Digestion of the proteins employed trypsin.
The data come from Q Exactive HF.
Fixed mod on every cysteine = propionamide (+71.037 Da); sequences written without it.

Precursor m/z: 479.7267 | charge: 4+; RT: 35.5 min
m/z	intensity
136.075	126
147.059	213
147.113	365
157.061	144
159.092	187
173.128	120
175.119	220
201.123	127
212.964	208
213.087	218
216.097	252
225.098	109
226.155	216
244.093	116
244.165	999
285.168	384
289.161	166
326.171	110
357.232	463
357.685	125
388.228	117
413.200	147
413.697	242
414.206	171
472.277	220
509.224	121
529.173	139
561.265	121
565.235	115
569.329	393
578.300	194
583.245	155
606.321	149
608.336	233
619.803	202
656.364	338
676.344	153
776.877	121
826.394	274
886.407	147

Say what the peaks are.
y1	147.113
internal-LS-CO	173.128
internal-LS	201.123
internal-PD	213.087
a2	216.097
internal-SH	225.098
y2-H2O	226.155
b2	244.093
y2	244.165
y5++	285.168
internal-PDL	326.171
internal-SPDL	413.200
y4	472.277
y5	569.329
y11++	619.803
y6	656.364
y12++	676.344
y8	886.407

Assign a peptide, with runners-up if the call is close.
NECFLSHKDDSPDLPK (99%)

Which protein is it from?
Albumin (ALB, P02769), residues 123 to 138.

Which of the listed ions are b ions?
b2.

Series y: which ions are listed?
y1, y2, y4, y5, y6, y8, y11 and y12.